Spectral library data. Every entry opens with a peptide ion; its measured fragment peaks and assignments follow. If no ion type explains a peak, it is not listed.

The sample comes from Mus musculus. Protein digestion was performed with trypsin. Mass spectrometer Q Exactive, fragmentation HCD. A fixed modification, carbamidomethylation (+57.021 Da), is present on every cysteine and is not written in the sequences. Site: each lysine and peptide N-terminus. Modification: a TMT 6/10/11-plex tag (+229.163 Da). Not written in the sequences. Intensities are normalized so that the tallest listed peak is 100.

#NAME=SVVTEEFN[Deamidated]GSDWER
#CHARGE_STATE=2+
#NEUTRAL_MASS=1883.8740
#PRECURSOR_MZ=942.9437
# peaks
- 102.055 [7] = imm E
- 112.087 [10] = imm R-NH3
- 120.081 [17] = imm F
- 158.092 [13] = y1-NH3
- 159.092 [25] = imm W
- 175.119 [89] = y1
- 230.170 [100] = whole tag
- 287.135 [6] = y2-NH3
- 316.129 [7] = internal-WE
- 317.202 [74] = b1
- 388.276 [31] = a2
- 398.260 [11] = b2-H2O
- 416.270 [66] = b2
- 473.213 [6] = y3-NH3
- 487.343 [11] = a3
- 490.241 [96] = y3
- 515.339 [42] = b3
- 598.375 [6] = b4-H2O
- 616.385 [15] = b4
- 717.432 [6] = a5
- 732.297 [5] = y6-NH3
- 745.429 [19] = b5
- 749.321 [68] = y6
- 874.472 [19] = b6
- 933.937 [5] = precursor-H2O^2
- 1011.413 [9] = y8
- 1136.565 [13] = b8
- 1370.548 [7] = y11
- 1395.640 [7] = b11
ID confidence: 99%